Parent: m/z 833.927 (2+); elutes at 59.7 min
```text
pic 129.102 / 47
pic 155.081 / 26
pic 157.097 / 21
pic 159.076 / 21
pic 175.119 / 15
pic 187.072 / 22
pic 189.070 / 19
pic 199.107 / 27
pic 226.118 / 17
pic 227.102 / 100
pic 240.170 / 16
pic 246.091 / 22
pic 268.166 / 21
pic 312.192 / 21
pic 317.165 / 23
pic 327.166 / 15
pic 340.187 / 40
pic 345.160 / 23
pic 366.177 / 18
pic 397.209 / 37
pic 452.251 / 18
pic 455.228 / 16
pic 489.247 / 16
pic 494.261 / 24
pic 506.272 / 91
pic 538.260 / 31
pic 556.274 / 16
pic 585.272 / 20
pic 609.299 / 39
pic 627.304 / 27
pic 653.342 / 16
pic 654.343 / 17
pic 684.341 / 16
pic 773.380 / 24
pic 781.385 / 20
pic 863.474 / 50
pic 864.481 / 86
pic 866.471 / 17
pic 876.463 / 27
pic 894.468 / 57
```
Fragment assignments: b2-H2O = 155.081, b3-H2O = 226.118, int. GMG = 246.091, int. PGI = 268.166, int. TAGP = 327.166, int. IPE = 340.187, int. GMGV = 345.160, int. GIPE = 397.209, int. PGIPE = 494.261, b7-H2O = 538.260, b7 = 556.274, int. PEIGMG = 585.272, b8-H2O = 609.299, b8 = 627.304, y8 = 773.380, b10 = 781.385, a11 = 866.471, b11-H2O = 876.463, b11 = 894.468
Proposed sequence: ATAGPSAAPGIPEIGMGVA
Reliability: tentative, 60%
Also possible: nothing close
Measured neutral mass: 1665.839 Da

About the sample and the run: Sample conditions: material: conidial surface peptides (trypsin shaving); medium: potato dextrose agar. The proteins had been digested by trypsin. Instrument = Q Exactive HF.